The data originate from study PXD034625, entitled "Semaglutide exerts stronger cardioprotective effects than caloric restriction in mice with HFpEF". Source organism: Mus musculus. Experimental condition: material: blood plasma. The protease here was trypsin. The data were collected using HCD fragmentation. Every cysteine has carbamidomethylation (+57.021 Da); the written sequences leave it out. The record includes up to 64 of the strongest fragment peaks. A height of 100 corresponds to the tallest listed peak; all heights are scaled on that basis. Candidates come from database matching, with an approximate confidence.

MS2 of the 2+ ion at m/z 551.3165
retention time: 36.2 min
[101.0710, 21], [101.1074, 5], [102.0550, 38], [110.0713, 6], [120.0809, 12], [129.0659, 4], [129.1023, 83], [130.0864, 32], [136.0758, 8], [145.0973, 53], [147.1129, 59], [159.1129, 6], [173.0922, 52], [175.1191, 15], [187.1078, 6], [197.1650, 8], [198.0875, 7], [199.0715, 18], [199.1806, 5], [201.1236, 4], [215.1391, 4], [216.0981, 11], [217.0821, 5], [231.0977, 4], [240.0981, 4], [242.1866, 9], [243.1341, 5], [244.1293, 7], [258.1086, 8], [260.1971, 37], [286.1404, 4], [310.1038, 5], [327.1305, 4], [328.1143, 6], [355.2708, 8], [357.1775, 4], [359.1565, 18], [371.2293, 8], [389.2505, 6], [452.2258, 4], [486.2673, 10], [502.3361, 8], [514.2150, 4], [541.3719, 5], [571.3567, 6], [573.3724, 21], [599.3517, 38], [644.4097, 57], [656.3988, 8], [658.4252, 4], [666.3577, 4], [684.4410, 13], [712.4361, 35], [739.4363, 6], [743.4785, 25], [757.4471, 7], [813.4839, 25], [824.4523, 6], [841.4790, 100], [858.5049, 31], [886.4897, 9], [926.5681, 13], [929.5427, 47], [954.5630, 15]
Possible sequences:
- TAADVAAIITR (99%)
Modifications: none | Formula: C47H84N14O16 | Calculated monoisotopic mass: 1100.6190 Da | Precursor mass error: -0.5 ppm | Share of listed intensity explained: 42% | Backbone bonds with an ion: 8 of 10 | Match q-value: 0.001 | Source protein: H-2 class I histocompatibility antigen, Q10 alpha chain (H2-Q10, P01898) | Location: 158-168 | Protein's organism: Mus musculus | Stretches of unproven order: T1-A2, I9-T10
Fragment annotation:
841.4790 → y8-17
644.4097 → y6
145.0973 → a2
173.0922 → b2
929.5427 → y9
858.5049 → y8
743.4785 → y7
573.3724 → y5
359.1565 → b4
175.1191 → y1
258.1086 → int. AAD
502.3361 → y4
244.1293 → b3
389.2505 → y3
215.1391 → int. IT
357.1775 → int. AADV
286.1404 → int. ADV